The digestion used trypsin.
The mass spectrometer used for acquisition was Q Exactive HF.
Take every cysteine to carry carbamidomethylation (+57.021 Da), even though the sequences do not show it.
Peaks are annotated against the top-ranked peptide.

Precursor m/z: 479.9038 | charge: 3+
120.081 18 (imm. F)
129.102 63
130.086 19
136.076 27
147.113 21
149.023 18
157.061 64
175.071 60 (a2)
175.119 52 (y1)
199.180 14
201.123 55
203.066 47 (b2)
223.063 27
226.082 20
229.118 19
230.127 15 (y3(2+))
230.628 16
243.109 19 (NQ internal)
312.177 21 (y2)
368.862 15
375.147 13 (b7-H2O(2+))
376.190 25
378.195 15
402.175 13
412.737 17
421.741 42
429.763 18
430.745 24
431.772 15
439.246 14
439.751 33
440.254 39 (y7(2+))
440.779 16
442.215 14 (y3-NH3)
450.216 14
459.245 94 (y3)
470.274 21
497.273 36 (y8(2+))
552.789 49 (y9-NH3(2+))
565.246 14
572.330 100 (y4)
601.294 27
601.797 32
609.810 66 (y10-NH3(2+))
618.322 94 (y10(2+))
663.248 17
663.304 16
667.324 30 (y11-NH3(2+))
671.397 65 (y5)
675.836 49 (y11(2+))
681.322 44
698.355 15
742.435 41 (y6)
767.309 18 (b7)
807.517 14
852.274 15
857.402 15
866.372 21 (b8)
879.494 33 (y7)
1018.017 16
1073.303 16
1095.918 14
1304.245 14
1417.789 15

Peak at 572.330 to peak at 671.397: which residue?
Subtraction gives 99.067, which matches the residue mass of valine (V) (99.068).

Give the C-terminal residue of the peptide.
R, arginine.

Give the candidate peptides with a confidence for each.
SDNQNHAVIFHR (very strong)

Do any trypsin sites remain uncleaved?
None.

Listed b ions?
b2, b7 and b8.

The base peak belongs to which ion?
Ion: y4. m/z: 572.330. Corresponds to the last 4 residues (IFHR), charge 1+.